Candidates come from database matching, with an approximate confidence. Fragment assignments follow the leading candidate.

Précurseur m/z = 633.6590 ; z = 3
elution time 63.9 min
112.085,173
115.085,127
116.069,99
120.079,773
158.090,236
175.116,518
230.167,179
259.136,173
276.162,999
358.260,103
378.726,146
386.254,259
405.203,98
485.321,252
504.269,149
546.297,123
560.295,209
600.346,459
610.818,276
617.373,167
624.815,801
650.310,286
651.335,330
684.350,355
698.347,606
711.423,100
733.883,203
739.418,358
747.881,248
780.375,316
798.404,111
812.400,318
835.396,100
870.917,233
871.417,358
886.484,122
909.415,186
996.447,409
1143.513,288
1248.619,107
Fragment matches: {"175.116": "y1+ +R", "276.162": "y2+ +T", "405.203": "y3+ +E", "504.269": "y4+ +V", "651.335": "y5+ +F", "780.375": "y6+ +E", "909.415": "y7+ +E", "996.447": "y8+ +S", "1143.513": "y9+ +F", "650.310": "y10++ +R", "386.254": "b2+ +[+229.1629]-GV", "485.321": "b3+ +V", "600.346": "b4+ +D", "378.726": "b5++ +R", "560.295": "b8++ +FSE", "1248.619": "b9+ +E", "624.815": "b9++", "698.347": "b10++ +F", "747.881": "b11++ +V", "812.400": "b12++ +E", "158.090": "y1-NH3+", "259.136": "y2-NH3+", "739.418": "b5-NH3+", "886.484": "b6-NH3+", "358.260": "a2+", "112.085": "Imm-R-NH3", "120.079": "Imm-F", "230.167": "cleaved tag"}
Candidate: [+229.1629]-GVVDRFSEEFVETR (prob. 0.99)
Modifications: a TMT 6/10/11-plex tag on the N-terminus; Formula: C81[13C]4H132N21[15N]O27; Monoisotopic mass: 1897.9737 Da; Precursor mass error: -9.7 ppm; Intensity explained: 80%; Bonds covered: 12 of 13; Protein: Sorting nexin-30 (Snx30, Q8CE50); Protein's organism: Mus musculus; Observed mass: 1897.955 Da

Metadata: The sample material stems from Mus musculus. The study tests whether sitagliptin, an antidiabetic drug, reduces L-dopa-induced dyskinesia in a mouse model of Parkinson's disease made by unilateral 6-OHDA lesion. Lesioned mice received L-dopa with vehicle or with sitagliptin for 11 days, and striatal proteomes were compared by TMT 11-plex labelling with high-pH fractionation. Experimental condition: run type: fraction series; material: striatum; mixed conditions: vehicle + L-dopa and sitagliptin + L-dopa; fraction: fraction 11. Protease for the digest: trypsin. For these measurements the instrument was Orbitrap Exploris 240 and fragmentation was done by HCD.